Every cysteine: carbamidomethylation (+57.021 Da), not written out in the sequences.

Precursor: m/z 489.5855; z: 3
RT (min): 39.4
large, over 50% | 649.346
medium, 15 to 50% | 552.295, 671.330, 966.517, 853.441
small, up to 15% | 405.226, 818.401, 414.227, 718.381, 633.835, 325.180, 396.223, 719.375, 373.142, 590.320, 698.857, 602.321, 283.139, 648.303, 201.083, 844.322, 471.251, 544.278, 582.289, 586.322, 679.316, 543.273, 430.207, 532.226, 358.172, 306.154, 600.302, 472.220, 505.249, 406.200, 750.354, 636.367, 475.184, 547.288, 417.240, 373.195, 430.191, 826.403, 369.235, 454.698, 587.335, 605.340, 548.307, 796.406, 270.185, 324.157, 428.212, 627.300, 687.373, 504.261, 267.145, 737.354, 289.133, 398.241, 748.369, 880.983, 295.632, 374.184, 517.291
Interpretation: AEGDKIGFPFVMR (99%)
Mods: none; Elemental formula: C67H103N17O18S; Theoretical neutral mass: 1465.7388 Da; Cleavages seen: 9 of 12; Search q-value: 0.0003; Order taken from the database: A1-E2, G3-D4, M12-R13
Identified fragments: 289.133 y2-NH3, 306.154 y2, 325.180 y5 2+, 373.142 b4, 405.226 y3, 430.191 int. EGDK, 552.295 y4, 633.835 y11 2+, 649.346 y5, 671.330 b7, 796.406 y6, 818.401 b8, 853.441 y7, 966.517 y8

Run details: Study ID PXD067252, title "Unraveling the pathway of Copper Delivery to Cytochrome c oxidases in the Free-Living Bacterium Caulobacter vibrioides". This one is from Caulobacter vibrioides NA1000. Digestion enzyme: trypsin. MS instrument: timsTOF Pro.